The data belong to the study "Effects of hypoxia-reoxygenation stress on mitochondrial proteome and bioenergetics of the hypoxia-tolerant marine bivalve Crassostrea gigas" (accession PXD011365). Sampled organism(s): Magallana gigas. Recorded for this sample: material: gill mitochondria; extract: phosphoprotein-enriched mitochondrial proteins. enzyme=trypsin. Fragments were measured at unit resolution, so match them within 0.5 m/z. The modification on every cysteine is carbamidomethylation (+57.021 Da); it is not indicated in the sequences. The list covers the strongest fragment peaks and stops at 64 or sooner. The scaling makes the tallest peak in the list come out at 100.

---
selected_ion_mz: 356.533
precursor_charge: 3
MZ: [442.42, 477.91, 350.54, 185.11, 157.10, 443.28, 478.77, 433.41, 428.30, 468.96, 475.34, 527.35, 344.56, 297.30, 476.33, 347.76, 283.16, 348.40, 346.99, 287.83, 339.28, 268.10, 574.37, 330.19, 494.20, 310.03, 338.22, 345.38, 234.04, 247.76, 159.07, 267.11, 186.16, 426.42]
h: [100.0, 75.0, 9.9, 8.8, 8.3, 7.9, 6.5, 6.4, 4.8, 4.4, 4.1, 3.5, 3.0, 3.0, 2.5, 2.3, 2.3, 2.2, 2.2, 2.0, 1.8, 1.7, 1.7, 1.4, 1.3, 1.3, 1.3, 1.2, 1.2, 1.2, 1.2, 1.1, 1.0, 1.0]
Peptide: LAGDHVIQSK
Confidence: confident
Lower-ranked matches: none
PTMs: none; Monoisotopic mass: 1066.5771 Da; Matched intensity: 75%; Precursor neutral mass: 1066.577 Da; Order taken from the database: G3-V6, I7-K10
Peak assignments: 475.34 is y4; 442.42 is y8^2; 477.91 is y9^2; 185.11 is b2; 297.30 is b6^2; 157.10 is a2; 350.54 is p-H2O^3